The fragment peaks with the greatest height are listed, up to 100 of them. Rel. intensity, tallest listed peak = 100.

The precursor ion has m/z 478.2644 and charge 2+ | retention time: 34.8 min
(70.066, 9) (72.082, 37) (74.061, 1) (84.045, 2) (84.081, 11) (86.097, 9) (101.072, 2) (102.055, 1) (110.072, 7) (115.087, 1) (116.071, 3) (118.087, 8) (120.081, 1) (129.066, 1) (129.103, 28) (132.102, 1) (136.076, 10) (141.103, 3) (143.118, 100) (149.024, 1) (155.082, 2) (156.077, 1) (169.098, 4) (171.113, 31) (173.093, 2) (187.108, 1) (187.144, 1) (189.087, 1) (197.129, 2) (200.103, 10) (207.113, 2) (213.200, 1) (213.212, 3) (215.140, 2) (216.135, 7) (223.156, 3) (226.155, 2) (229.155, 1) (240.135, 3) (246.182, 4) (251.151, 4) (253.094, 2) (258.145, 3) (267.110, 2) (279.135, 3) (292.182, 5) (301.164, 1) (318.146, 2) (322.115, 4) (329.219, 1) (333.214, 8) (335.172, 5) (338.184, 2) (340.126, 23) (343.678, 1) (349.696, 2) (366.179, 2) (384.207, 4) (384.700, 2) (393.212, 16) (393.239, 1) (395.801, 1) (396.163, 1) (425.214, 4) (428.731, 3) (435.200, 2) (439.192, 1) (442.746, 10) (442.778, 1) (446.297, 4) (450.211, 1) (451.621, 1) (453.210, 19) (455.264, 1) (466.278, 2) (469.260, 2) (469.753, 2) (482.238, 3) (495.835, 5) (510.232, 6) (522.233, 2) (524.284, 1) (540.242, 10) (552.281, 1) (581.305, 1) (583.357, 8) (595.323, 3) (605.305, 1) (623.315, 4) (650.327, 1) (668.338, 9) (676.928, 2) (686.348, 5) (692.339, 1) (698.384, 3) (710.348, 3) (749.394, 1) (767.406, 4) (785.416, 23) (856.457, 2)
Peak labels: 118.09 -> y1; 246.18 -> y2; 333.21 -> y3; 446.30 -> y4; 583.36 -> y5; 292.18 -> y5++; 698.38 -> y6; 349.70 -> y6++; 785.42 -> y7; 393.21 -> y7++; 442.75 -> y8++; 171.11 -> b2; 258.15 -> b3; 510.23 -> b5; 623.32 -> b6; 710.35 -> b7; 229.16 -> y2-NH3; 215.14 -> y4-NH3++; 767.41 -> y7-H2O; 384.21 -> y7-H2O++; 384.70 -> y7-NH3++; 240.14 -> b3-H2O; 605.31 -> b6-H2O; 692.34 -> b7-H2O; 143.12 -> a2; 482.24 -> a5; 595.32 -> a6; 469.26 -> precursor-H2O++; 469.75 -> precursor-NH3++; 169.10 -> int VS-H2O; 187.11 -> int VS; 216.14 -> int SK; 223.16 -> int HI-CO; 251.15 -> int HI; 253.09 -> int DH; 322.12 -> int SDH-H2O; 329.22 -> int ISK; 338.18 -> int HIS; 340.13 -> int SDH; 366.18 -> int DHI; 439.19 -> int VSDH; 453.21 -> int SDHI; 466.28 -> int HISK; 72.08 -> imm. V; 84.08 -> imm. K-NH3; 86.10 -> imm. L/I; 110.07 -> imm. H
Candidates:
1. AVSDHISKV (99%)
Calculated mass: 954.5134 Da
Error: +0.8 ppm
Matched intensity: 71%
Backbone bonds with an ion: 8 of 8
Protein match: Constitutive coactivator of peroxisome proliferator-activated receptor gamma (FAM120B, Q96EK7)
Observed mass: 954.514 Da
Order taken from the database: none

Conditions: organism=Homo sapiens. Sample conditions: strain: HAP1; material: cultured cells; extract: HLA class I immunopeptides (W6/32 immunoprecipitation). Prep note: protease digestion skipped. Fragmentation by HCD; spectra measured on Q Exactive HF.